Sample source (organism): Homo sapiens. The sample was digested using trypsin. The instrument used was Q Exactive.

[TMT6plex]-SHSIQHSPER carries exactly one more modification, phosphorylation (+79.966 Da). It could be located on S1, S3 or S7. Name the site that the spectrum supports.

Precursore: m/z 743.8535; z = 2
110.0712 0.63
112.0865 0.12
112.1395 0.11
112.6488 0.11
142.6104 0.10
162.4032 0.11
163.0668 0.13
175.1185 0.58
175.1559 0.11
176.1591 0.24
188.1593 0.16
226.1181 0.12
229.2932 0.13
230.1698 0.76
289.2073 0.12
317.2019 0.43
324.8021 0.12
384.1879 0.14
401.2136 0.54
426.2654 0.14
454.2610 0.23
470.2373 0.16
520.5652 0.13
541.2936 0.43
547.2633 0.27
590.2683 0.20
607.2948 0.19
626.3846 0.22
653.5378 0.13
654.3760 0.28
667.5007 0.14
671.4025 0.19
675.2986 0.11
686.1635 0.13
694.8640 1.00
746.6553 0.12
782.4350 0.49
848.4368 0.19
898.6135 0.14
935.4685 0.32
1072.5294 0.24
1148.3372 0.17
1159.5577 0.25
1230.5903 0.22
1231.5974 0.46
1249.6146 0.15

The modification is on S7: [TMT6plex]-SHSIQHS[Phospho]PER. Ion evidence (b3 at 541.2936, b4 at 654.3760 and b5 at 782.4350) fits S7, not S3. When tested against b1 at 317.2019, b3 at 541.2936 and b5 at 782.4350, the placement at S7 holds and the placement at S1 does not.

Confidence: confident, 99%
Labelled peaks: 110.0712 [immonium H] | 112.0865 [immonium R-NH3] | 175.1185 [y1] | 230.1698 [cleaved tag] | 289.2073 [a1] | 317.2019 [b1] | 384.1879 [y3-NH3] | 401.2136 [y3] | 426.2654 [a2] | 454.2610 [b2] | 470.2373 [y4-H3PO4] | 541.2936 [b3] | 607.2948 [y5-H3PO4] | 626.3846 [a4] | 654.3760 [b4] | 694.8640 [p-H3PO4(2+)] | 782.4350 [b5] | 848.4368 [y7-H3PO4] | 935.4685 [y8-H3PO4] | 1072.5294 [y9-H3PO4]